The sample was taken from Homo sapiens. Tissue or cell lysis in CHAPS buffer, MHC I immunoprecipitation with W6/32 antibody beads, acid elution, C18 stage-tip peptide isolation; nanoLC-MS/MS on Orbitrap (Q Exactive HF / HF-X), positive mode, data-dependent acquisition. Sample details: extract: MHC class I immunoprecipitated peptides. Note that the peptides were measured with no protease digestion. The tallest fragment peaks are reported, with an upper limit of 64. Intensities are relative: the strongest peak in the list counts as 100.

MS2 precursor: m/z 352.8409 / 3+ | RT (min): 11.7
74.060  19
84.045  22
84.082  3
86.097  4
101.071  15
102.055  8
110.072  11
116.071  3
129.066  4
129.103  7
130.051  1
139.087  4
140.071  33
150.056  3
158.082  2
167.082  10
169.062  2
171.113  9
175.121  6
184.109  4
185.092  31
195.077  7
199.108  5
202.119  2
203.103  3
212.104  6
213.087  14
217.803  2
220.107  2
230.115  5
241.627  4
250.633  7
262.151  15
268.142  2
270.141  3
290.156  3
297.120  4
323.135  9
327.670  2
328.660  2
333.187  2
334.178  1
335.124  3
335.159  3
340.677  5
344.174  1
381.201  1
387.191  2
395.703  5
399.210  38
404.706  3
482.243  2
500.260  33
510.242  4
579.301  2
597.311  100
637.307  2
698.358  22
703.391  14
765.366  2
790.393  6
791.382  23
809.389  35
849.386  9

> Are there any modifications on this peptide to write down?
Negative.

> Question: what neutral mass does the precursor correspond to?
Evaluating 3 × (m/z − 1.00728) gives 1055.501 Da.

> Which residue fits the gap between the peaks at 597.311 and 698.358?
Taking the difference yields 101.047, in agreement with threonine (T), residue mass 101.048.

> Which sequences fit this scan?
{"ETQTPTHSR": "firm, 99%"}

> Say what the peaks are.
imm(T) at 74.060 | imm(E-H2O) at 84.045 | imm(Q) at 101.071 | a1 at 102.055 | imm(H) at 110.072 | int. TP-CO at 171.113 | y1 at 175.121 | int. TP at 199.108 | int. TQ-CO at 202.119 | a2 at 203.103 | int. TQ-H2O at 212.104 | b2-H2O at 213.087 | int. TQ at 230.115 | y4-H2O 2+ at 241.627 | y4 2+ at 250.633 | y2 at 262.151 | y5-H2O 2+ at 290.156 | y6-H2O 2+ at 340.677 | y3-H2O at 381.201 | y3 at 399.210 | y7-H2O 2+ at 404.706 | y4-H2O at 482.243 | y4 at 500.260 | y5-H2O at 579.301 | y5 at 597.311 | y6 at 698.358 | y7-NH3 at 809.389

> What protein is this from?
MKI67 FHA domain-interacting nucleolar phosphoprotein (NIFK, Q9BYG3), residues 276 to 284.